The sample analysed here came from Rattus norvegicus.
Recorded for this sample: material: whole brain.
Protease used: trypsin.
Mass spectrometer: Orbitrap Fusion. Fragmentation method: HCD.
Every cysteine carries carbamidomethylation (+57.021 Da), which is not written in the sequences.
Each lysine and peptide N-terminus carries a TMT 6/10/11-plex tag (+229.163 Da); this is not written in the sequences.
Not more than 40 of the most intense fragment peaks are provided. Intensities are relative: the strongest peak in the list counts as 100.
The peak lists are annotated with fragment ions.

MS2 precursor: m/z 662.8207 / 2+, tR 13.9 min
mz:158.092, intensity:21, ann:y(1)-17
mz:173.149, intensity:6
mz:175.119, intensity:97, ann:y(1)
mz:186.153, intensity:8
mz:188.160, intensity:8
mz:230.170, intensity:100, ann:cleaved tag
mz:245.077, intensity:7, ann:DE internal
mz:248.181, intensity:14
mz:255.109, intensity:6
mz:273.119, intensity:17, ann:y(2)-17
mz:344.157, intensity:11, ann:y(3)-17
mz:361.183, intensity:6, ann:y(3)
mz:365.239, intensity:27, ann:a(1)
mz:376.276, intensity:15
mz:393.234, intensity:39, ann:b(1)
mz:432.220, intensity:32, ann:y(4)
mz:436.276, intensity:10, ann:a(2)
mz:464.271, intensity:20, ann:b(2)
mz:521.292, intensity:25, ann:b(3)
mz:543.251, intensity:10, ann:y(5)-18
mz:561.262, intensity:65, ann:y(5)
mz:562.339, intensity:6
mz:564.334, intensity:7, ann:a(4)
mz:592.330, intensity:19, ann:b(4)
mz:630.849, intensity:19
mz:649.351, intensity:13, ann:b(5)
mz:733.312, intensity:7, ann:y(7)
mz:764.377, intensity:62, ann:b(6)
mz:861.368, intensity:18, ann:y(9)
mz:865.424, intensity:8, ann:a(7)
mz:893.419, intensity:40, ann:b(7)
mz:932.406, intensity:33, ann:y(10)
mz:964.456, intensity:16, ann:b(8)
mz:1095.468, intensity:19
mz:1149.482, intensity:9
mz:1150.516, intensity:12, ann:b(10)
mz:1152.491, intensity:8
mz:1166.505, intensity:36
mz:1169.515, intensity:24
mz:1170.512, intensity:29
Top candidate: YAGAGDEAADR
ID confidence: 0.99
Molecular formula: C52[13C]4H86N15[15N]O21
Calculated mass: 1323.6258 Da
Error: +0.8 ppm
Backbone bonds with an ion: 9 of 10
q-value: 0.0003
Species: Rattus norvegicus
Observed mass: 1323.627 Da
Order taken from the database: A9-D10